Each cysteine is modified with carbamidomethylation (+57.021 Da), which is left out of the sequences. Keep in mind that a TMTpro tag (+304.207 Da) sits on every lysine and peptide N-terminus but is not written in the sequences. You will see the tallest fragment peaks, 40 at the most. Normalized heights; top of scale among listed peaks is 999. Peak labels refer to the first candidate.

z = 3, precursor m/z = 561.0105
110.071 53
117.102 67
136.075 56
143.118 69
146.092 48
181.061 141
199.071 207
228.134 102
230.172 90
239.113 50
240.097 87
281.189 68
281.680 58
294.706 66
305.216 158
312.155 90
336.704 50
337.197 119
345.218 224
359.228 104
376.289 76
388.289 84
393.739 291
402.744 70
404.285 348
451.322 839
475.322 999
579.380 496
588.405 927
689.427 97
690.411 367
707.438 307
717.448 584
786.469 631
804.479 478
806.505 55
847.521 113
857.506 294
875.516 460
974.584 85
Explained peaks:
451.322: y1+ +K
579.380: y2+ +Q
707.438: y3+ +Q
806.505: y4+ +V
404.285: b1+ +V
475.322: b2+ +A
588.405: b3+ +I
717.448: b4+ +E
804.479: b5+ +S
875.516: b6+ +A
974.584: b7+ +V
281.680: y2-NH3++
689.427: y3-H2O+
690.411: y3-NH3+
786.469: b5-H2O+
857.506: b6-H2O+
376.289: a1+
847.521: a6+
228.134: int VQ
305.216: intact tag
Likeliest peptide: VAIESAVQQK 99%
Chemical formula: C62[13C]14H131N15[15N]4O22 | Theoretical neutral mass: 1680.0067 Da | Precursor error: +1.8 ppm | Intensity explained: 79% | Backbone bonds with an ion: 9 of 9 | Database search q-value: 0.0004 | Taxon: Homo sapiens | Measured neutral mass: 1680.010 Da | Residues the ladder does not order: none

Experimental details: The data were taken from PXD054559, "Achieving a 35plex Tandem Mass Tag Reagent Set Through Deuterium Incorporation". Species of origin: Homo sapiens. Enzymatic digestion was performed using trypsin. The method of fragmentation was HCD.